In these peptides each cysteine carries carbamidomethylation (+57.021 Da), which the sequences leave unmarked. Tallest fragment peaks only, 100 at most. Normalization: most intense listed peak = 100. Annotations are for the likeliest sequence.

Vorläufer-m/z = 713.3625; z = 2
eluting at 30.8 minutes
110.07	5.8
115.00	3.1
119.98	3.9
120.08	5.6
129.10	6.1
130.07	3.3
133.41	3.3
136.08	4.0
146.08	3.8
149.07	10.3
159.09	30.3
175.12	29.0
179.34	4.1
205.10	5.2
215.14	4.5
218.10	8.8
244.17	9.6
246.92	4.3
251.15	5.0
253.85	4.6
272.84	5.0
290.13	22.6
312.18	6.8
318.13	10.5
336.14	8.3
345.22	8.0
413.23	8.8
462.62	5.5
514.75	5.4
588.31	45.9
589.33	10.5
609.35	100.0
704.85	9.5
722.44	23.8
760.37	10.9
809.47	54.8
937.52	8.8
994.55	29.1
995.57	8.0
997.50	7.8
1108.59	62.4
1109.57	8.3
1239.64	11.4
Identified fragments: 175.12 y1 +R, 312.18 y2 +H, 413.23 y3 +T, 609.35 y5 +PV, 722.44 y6 +L, 809.47 y7 +S, 994.55 y9 +GQ, 1108.59 y10 +N, 1239.64 y11 +M, 318.13 b2 +WM, 290.13 a2, 704.85 precursor-NH3²⁺, 110.07 imm. H, 159.09 imm. W
Peptide: WMNGQSLPVTHR
Certainty: secure, 99%
PTMs: none | Precursor error: +8.5 ppm | Intensity explained: 65% | Protein: Pregnancy-specific beta-1-glycoprotein 9 (PSG9, Q00887) | Position in protein: 181-192 | Organism: Homo sapiens | Order not fixed by the main ion series: G4-Q5, P8-V9

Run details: Organism of origin: Homo sapiens. Fragmentation was done with HCD.